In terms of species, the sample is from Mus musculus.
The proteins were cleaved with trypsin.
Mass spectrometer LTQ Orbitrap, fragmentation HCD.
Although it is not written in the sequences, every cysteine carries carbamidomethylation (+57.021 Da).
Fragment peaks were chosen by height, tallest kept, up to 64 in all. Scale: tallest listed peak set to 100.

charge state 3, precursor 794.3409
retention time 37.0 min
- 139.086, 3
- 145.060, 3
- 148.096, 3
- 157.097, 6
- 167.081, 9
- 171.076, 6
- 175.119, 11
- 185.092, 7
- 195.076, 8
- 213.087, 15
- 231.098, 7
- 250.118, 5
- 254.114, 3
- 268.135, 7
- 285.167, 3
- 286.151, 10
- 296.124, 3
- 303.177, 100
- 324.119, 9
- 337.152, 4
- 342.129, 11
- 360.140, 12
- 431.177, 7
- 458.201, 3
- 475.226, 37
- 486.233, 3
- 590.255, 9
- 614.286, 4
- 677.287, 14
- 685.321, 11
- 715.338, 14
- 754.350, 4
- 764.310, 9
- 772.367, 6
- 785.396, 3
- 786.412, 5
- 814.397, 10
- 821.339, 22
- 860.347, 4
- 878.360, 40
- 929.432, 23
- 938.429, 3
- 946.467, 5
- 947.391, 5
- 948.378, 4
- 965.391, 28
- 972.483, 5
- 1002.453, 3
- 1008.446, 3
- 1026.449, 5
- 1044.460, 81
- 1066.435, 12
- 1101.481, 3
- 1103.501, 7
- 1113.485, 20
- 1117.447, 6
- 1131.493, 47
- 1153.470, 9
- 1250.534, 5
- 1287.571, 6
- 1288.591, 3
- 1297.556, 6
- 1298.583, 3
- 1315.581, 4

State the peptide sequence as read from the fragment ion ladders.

The neutral mass calculated from the precursor m/z 794.3409 and charge 3+ is 2380.001 Da.

y series, read from the C-terminus, starting from water plus a proton (19.018):
y1 175.119: +156.101 = R
y2 303.177: +128.058 = Q
y4 475.226: +172.049 = a gap (could be D + G, in either order)
y5 590.255: +115.029 = D
y6 677.287: +87.032 = S
y7 764.310: +87.023 = S
y8 821.339: +57.029 = G
y9 878.360: +57.021 = G
y10 965.391: +87.031 = S
y11 1066.435: +101.044 = T
y12 1153.470: +87.035 = S
y13 1250.534: +97.064 = P
Last y ion to MH+: 1130.47 = unidentified residues

b ions read from the N-terminal end; the starting point is a proton (1.007):
b2 231.098: +230.091 = a gap (could be E + T, or M + V, in either order)
b3 360.140: +129.042 = E
b4 431.177: +71.037 = A
b6 715.338: +284.161 = a gap (could be Q + R, in either order)
b8 929.432: +214.094 = a gap (could be D + V, in either order)
b9 1044.460: +115.028 = D
b10 1131.493: +87.033 = S
b12 1315.581: +184.088 = a gap (could be P + S, in either order)

Reading, N- to C-terminus: <230.091>EA<284.161><214.094>DSPSTSGGSSD<172.049>QR (unresolved stretches are given as masses).

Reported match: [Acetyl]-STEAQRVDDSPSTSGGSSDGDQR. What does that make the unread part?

230.091: [Acetyl]-ST, 230.090 by calculation
284.161: QR, 284.160 by calculation
214.094: VD, 214.095 by calculation
172.049: GD, 172.048 by calculation
The whole peptide comes to 2380.001 Da, against 2380.001 measured.

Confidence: 0.99
Interpreted peaks:
SG internal: 145.060
SP-CO internal: 157.097
SP-H2O internal: 167.081
y1+: 175.119
SP internal: 185.092
b2-H2O+: 213.087
b2+: 231.098
y2-H2O+: 285.167
y2-NH3+: 286.151
y2+: 303.177
b3-H2O+: 342.129
b3+: 360.140
b4+: 431.177
y4-NH3+: 458.201
y4+: 475.226
RVDD internal: 486.233
y5+: 590.255
y6+: 677.287
b6+: 715.338
y7+: 764.310
y8+: 821.339
y9-H2O+: 860.347
y9+: 878.360
b8+: 929.432
y10+: 965.391
b9-H2O+: 1026.449
b9+: 1044.460
y11+: 1066.435
a10+: 1103.501
b10-H2O+: 1113.485
b10+: 1131.493
y12+: 1153.470
y13+: 1250.534
b12-H2O+: 1297.556
b12+: 1315.581